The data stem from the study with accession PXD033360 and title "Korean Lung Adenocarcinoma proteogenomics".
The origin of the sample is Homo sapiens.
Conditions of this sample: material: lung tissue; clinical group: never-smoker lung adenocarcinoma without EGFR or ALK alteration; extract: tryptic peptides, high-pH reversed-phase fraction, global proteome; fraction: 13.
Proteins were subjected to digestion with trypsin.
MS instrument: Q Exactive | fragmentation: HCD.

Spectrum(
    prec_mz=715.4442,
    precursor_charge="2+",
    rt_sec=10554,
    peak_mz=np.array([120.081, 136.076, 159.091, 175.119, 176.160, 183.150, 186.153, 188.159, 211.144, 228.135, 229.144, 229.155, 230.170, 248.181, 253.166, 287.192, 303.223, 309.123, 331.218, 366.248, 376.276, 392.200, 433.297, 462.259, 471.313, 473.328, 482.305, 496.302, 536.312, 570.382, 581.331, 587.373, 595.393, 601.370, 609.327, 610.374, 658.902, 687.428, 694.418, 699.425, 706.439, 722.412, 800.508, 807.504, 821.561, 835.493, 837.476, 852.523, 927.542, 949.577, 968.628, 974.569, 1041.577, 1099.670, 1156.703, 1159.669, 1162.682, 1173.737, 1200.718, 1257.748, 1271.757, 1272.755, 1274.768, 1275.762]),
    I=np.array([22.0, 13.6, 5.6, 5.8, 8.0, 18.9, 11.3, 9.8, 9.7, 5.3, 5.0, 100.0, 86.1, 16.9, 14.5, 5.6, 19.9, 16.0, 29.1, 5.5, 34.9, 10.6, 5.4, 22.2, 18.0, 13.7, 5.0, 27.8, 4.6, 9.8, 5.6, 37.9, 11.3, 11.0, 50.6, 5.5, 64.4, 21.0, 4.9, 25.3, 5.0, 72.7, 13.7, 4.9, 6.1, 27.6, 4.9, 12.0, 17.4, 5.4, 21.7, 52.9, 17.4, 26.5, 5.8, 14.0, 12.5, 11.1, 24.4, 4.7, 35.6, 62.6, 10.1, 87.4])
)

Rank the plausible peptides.
[TMT6plex]-TMFLLRPLPI, probability 99%

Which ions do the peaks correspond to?
120.08 Imm-F, 211.14 y2-H2O, 229.16 y2, 230.17 whole tag, 303.22 a1, 331.22 b1, 392.20 MFL internal, 462.26 b2, 496.30 b6++, 536.31 b7-NH3++, 581.33 a3, 595.39 y5, 601.37 b8++, 609.33 b3, 694.42 a4, 706.44 precursor-H2O++, 722.41 b4, 807.50 a5, 821.56 y7, 835.49 b5, 968.63 y8, 974.57 b6-NH3, 1099.67 y9

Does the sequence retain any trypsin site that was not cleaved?
Missed cleavages: none.

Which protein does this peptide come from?
Phosphatidylserine decarboxylase proenzyme, mitochondrial (PISD, Q9UG56), residues 60 to 69.